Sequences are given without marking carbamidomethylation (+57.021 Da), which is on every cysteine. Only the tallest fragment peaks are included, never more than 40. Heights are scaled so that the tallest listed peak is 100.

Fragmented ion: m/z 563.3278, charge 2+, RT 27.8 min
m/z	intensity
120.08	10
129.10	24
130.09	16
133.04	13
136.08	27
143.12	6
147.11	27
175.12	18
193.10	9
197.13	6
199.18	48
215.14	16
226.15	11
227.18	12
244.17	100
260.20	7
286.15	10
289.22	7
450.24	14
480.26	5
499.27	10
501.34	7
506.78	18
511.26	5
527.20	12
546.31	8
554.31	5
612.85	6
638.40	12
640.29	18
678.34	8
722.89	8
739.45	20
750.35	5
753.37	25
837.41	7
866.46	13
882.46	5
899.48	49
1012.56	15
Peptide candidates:
1. ILCTHQLLK	0.99
Monoisotopic mass: 1124.6376 Da
Error: +3.1 ppm
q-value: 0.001
Observed mass: 1124.641 Da
Ions assigned: 899.48 is y7 | 199.18 is a2 | 147.11 is y1 | 753.37 is b6 | 129.10 is y1-H2O | 739.45 is y6 | 506.78 is y8^2 | 130.09 is y1-NH3 | 1012.56 is y8 | 450.24 is y7^2 | 133.04 is immonium C(cam) | 866.46 is b7 | 227.18 is b2 | 527.20 is int. CTHQ | 638.40 is y5 | 501.34 is y4 | 260.20 is y2 | 882.46 is y7-NH3 | 480.26 is int. THQL

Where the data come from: Sample conditions: organism: Metallosphaera javensis; material: whole cells; treatment: none (host monoculture). Enzymatic digestion was performed using trypsin. Data were collected with HCD fragmentation on Orbitrap Exploris 480.